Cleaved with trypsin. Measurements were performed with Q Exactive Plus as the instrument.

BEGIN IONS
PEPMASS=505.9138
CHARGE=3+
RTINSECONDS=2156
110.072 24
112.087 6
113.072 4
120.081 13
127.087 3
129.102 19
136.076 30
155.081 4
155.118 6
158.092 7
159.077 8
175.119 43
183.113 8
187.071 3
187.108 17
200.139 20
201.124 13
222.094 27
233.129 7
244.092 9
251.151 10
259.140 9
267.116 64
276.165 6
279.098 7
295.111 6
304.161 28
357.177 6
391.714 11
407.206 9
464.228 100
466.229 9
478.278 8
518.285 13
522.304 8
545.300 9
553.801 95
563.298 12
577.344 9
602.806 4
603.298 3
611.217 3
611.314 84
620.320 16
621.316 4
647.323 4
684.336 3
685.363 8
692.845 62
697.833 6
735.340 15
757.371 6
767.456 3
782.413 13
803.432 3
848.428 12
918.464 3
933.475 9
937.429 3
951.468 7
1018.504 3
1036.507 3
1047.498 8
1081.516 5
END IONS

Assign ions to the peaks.
175.119: y1
304.161: y2
518.285: y8^2+
553.801: y9^2+
611.314: y10^2+
692.845: y11^2+
295.111: b2
158.092: y1-NH3
735.340: y5-NH3
848.428: y6-NH3
602.806: y10-NH3^2+
684.336: y11-NH3^2+
267.116: a2
159.077: internal DA-CO
187.071: internal DA
244.092: internal DAG
279.098: internal YD
357.177: internal DAGL
112.087: imm R-NH3
136.076: imm Y

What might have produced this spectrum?
#1 MYDAGLIYREER (prob. 99%)

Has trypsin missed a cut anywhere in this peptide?
No cut occurred after R9, so the count is 1.

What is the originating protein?
valine--tRNA ligase (TGGT1_253290, S7W1N6), residues 248 to 259.